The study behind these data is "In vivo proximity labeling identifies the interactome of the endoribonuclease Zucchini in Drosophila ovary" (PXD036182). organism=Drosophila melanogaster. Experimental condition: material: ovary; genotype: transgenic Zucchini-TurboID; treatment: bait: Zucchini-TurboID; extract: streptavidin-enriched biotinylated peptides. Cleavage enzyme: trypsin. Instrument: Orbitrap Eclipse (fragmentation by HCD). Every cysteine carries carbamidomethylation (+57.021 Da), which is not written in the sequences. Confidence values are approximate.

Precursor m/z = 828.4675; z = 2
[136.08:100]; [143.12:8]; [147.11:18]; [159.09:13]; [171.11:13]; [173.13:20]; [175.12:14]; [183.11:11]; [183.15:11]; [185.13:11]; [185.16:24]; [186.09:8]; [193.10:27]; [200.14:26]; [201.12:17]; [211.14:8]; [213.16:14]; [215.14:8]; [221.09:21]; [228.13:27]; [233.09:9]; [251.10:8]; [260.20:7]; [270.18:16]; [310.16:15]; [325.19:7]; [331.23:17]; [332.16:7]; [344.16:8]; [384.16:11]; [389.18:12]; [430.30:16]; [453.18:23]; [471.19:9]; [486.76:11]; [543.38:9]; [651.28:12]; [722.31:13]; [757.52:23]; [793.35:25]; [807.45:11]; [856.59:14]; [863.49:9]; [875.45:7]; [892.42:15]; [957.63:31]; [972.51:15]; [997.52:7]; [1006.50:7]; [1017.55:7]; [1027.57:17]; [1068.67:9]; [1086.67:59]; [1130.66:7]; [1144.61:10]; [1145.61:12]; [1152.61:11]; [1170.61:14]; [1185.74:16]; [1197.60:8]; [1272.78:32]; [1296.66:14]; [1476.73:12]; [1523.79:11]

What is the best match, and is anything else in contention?
  GYYSVETVTLLVALK (prob. 0.99)

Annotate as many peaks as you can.
  136.08 Y immonium
  1086.67 y10
  1272.78 y12
  957.63 y9
  193.10 a2
  185.16 int(LV-CO)
  453.18 b4-H2O
  757.52 y7
  221.09 b2
  147.11 y1
  331.23 y3
  1185.74 y11
  430.30 y4
  213.16 int(LV)
  856.59 y8
  171.11 int(VA)
  384.16 b3
  185.13 int(AL)
  543.38 y5
  1068.67 y10-H2O
  233.09 int(YS-H2O)
  471.19 b4
  251.10 int(YS)
  143.12 int(VA-CO)
  215.14 int(TL)
  260.20 y2
Probably co-isolated: SIVLRGFDQQMAELVAASMEER (3+), giving y1 175.12, b2 201.12, y5 651.28, y6 722.31, y7 793.35, y8 892.42, b10 1144.61